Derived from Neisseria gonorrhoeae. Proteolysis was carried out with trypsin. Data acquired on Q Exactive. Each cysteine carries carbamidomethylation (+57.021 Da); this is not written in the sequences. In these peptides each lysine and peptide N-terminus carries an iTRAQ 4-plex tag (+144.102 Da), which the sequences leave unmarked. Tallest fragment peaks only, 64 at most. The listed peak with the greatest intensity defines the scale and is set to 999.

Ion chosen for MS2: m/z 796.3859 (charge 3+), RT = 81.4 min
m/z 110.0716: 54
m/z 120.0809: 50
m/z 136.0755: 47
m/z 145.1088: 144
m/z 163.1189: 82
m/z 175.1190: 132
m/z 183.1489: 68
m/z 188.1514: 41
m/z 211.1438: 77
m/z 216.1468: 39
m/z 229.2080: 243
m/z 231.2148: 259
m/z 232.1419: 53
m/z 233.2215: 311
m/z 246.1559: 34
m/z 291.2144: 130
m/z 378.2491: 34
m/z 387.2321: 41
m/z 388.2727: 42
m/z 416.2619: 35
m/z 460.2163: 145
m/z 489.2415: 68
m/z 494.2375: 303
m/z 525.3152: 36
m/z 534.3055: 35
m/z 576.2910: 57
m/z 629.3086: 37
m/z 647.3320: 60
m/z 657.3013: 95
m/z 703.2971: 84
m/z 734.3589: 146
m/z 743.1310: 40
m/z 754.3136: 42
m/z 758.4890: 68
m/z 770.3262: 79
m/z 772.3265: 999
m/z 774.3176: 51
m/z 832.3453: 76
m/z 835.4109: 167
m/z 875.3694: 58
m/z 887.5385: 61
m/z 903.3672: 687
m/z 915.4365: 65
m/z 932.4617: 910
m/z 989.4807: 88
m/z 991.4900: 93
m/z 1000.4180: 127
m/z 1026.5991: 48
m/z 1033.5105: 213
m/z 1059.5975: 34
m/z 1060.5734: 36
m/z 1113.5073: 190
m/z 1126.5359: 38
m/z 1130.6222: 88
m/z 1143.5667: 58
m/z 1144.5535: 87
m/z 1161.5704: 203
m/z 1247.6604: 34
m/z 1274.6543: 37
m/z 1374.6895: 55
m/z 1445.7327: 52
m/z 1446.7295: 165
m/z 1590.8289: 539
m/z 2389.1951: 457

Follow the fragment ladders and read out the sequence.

A precursor at m/z 796.3859 with charge 3+ means a neutral mass of 2386.136 Da.

y ions read from the C-terminal end; the starting point is water plus a proton (19.018):
y1 175.1190: +156.1012 = R
y3 416.2619: +241.1429 = a gap consistent with L/I + Q
y4 576.2910: +160.0291 = C(+57.02)
y5 647.3320: +71.0410 = A
y6 734.3589: +87.0269 = S
y7 835.4109: +101.0520 = T
y8 932.4617: +97.0508 = P
y9 1033.5105: +101.0488 = T
y10 1161.5704: +128.0599 = Q
y11 1274.6543: +113.0839 = L/I
Last y ion to whole peptide (MH+): 1112.49 = a stretch that the mass alone does not identify

b ions in order from the N-terminus, measured from a proton (1.007):
b1 232.1419: +231.1346 = S with the terminal +144.10
b3 494.2375: +262.0956 = a gap consistent with D + F, or M + M
b4 657.3013: +163.0638 = Y
b5 772.3265: +115.0252 = D
b6 903.3672: +131.0407 = M
b7 1000.4180: +97.0508 = P
b8 1113.5073: +113.0893 = L/I

Together the steps give S[262.0956 Da]YDMPLLQTPTSAC[241.1429 Da]R, with each open stretch written as its mass. Each L may be isoleucine.

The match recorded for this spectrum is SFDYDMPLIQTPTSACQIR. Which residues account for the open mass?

262.0956 Da is FD, whose residues add up to 262.095.
241.1429 Da is QI, whose residues add up to 241.143.
Calculated mass 2386.142 Da; observed 2386.136 Da.

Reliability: 99%
Fragment annotation: 772.3265: b5 | 932.4617: y8 | 903.3672: b6 | 494.2375: b3 | 1033.5105: y9 | 1161.5704: y10 | 1113.5073: b8 | 835.4109: y7 | 734.3589: y6 | 145.1088: tag ion | 175.1190: y1 | 1000.4180: b7 | 657.3013: b4 | 211.1438: internal-PL | 183.1489: internal-PL-CO | 915.4365: y8-NH3 | 647.3320: y5 | 1143.5667: y10-H2O | 875.3694: a6 | 576.2910: y4 | 232.1419: b1 | 120.0809: immonium F | 136.0755: immonium Y | 754.3136: b5-H2O | 629.3086: a4 | 1274.6543: y11 | 416.2619: y3
Likely co-fragmented peptide: AEDAGDEPLLLFR, charge 2, m/z 795.42; its peaks: 460.2163: b3 | 703.2971: b6 | 758.4890: y6 | 832.3453: b7 | 887.5385: y7 | 1130.6222: y10 | 1374.6895: y12